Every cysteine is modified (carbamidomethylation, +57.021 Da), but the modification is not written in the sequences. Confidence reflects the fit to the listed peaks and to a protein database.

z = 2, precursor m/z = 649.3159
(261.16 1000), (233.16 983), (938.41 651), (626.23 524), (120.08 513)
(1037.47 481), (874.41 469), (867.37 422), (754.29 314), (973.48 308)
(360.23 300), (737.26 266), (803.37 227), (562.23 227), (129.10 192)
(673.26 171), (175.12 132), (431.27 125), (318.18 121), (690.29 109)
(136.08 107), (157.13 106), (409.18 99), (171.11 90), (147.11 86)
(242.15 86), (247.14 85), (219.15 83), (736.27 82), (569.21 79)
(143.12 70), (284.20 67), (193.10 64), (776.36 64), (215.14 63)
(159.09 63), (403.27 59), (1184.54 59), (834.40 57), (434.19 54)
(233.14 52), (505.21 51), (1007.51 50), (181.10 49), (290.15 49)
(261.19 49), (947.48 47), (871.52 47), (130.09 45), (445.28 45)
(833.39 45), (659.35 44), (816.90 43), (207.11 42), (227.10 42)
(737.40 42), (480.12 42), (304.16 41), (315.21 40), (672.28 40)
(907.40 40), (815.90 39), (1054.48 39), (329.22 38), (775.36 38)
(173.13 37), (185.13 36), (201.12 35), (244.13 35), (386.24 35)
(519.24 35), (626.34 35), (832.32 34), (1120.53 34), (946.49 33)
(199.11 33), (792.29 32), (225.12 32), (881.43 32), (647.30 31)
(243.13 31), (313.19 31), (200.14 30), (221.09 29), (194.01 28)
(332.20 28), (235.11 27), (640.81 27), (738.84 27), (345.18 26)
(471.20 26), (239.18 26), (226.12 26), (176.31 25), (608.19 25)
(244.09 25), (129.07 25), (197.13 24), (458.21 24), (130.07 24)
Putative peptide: LFVALQGCM(+15.99)DK (99%)
Mods: oxidation on M9; Elemental formula: C56H92N14O17S2; Intensity explained: 77%; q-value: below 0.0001; Protein match: Very long-chain specific acyl-CoA dehydrogenase, mitochondrial (ACADVL, P49748); Position in protein: 470-480; Taxon: Homo sapiens; Precursor neutral mass: 1296.617 Da; Order taken from the database: M9-D10
Peak assignments: 147.11 -> y1 +K, 409.18 -> y3 +M(+15.99)D, 569.21 -> y4 +C, 626.23 -> y5 +G, 754.29 -> y6 +Q, 867.37 -> y7 +L, 434.19 -> y7 2+, 938.41 -> y8 +A, 1037.47 -> y9 +V, 519.24 -> y9 2+, 1184.54 -> y10 +F, 261.16 -> b2 +LF, 360.23 -> b3 +V, 431.27 -> b4 +A, 129.10 -> y1-H2O, 130.09 -> y1-NH3, 244.13 -> y2-H2O, 345.18 -> y3-CH4SO, 505.21 -> y4-CH4SO, 562.23 -> y5-CH4SO, 690.29 -> y6-CH4SO, 736.27 -> y6-H2O, 737.26 -> y6-NH3, 803.37 -> y7-CH4SO, 874.41 -> y8-CH4SO, 973.48 -> y9-CH4SO, 233.16 -> a2, 403.27 -> a4, 143.12 -> int. VA-CO, 157.13 -> int. AL-CO, 171.11 -> int. VA, 185.13 -> int. AL, 219.15 -> int. FV-CO, 242.15 -> int. LQ, 247.14 -> int. FV, 284.20 -> int. VAL, 313.19 -> int. ALQ, 318.18 -> int. FVA, 480.12 -> int. GCM(+15.99)D, 120.08 -> immonium F

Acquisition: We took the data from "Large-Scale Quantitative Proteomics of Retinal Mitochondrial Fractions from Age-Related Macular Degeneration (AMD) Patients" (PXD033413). Sample origin: Homo sapiens. Experimental condition: material: retinal pigment epithelium, organelle-enriched fraction; clinical group: early AMD (Minnesota Grading System stage 2). The sample was digested using trypsin. The instrument in this experiment was Orbitrap Fusion Lumos.